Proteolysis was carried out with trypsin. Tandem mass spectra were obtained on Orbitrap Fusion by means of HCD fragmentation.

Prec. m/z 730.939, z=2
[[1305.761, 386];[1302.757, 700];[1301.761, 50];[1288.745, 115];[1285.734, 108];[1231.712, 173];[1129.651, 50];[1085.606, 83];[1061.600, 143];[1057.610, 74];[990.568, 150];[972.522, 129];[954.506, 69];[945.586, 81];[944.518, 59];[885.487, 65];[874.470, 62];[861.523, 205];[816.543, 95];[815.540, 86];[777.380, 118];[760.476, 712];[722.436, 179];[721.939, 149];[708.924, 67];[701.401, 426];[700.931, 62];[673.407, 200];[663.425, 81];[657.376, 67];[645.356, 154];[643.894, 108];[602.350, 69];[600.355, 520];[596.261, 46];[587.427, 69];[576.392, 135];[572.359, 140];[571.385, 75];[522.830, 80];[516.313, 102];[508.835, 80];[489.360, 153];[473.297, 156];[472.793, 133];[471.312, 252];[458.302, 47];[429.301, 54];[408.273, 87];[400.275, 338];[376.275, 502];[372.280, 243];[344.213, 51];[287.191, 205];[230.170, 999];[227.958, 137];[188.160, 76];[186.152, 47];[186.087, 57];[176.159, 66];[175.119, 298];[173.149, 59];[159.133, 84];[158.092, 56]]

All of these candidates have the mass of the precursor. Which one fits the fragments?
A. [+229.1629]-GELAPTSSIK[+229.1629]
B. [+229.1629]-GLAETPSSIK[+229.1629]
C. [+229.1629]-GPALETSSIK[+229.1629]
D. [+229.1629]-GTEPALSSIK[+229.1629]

Option B: [+229.1629]-GLAETPSSIK[+229.1629]. Totals of matched b and y ions: 10 for A, 16 for B, 8 for C and 9 for D.

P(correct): 99%
Peak labels:
whole tag	230.170
b(1)	287.191
a(2)	372.280
y(1)	376.275
b(2)	400.275
b(3)	471.312
y(2)	489.360
a(4)	572.359
y(3)	576.392
b(4)	600.355
y(4)	663.425
a(5)	673.407
b(5)	701.401
prec-18^2	721.939
prec-18^2 M+1	722.436
y(5)	760.476
y(6)	861.523
b(7)	885.487
a(8)	944.518
b(8)-18	954.506
b(8)	972.522
y(7)	990.568
a(9)	1057.610
y(8)	1061.600
b(9)	1085.606